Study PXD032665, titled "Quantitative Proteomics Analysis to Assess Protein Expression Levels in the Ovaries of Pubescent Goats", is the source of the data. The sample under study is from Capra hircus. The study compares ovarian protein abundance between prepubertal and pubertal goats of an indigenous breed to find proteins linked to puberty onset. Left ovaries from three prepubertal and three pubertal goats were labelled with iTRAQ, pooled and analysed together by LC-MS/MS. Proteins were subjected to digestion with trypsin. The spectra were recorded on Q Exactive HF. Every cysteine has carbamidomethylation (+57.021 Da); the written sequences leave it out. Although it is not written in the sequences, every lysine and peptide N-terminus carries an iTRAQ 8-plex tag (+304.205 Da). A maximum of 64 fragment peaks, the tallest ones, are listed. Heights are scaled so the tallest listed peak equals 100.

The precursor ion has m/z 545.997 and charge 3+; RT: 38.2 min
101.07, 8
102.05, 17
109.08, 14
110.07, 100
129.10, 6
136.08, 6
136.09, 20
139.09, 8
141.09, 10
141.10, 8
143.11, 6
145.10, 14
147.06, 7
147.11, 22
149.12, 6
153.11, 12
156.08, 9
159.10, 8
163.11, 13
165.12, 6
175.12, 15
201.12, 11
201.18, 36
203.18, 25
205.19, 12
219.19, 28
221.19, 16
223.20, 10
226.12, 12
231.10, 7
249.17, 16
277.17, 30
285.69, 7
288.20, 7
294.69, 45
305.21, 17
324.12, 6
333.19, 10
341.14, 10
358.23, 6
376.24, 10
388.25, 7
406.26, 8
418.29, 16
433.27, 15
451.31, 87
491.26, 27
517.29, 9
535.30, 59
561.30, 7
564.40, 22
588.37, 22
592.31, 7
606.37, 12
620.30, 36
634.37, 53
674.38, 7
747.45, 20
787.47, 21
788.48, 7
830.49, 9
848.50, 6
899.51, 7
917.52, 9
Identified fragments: 102.05 (imm. E), 110.07 (imm. H), 201.12 (int. SL), 294.69 (y2++), 305.21 (cleaved tag), 406.26 (b1+), 451.31 (y1+), 517.29 (b2-H2O+), 535.30 (b2+), 588.37 (y2+), 606.37 (a3+), 634.37 (b3+), 747.45 (b4+), 788.48 (y4+), 830.49 (b5-H2O+), 848.50 (b5+), 917.52 (b6-H2O+)
Best candidate: TEVLTSLHK (confidence 0.99)
Chemical formula: C59[13C]14H126N18[15N]2O21
Cleavages seen: 7 of 8
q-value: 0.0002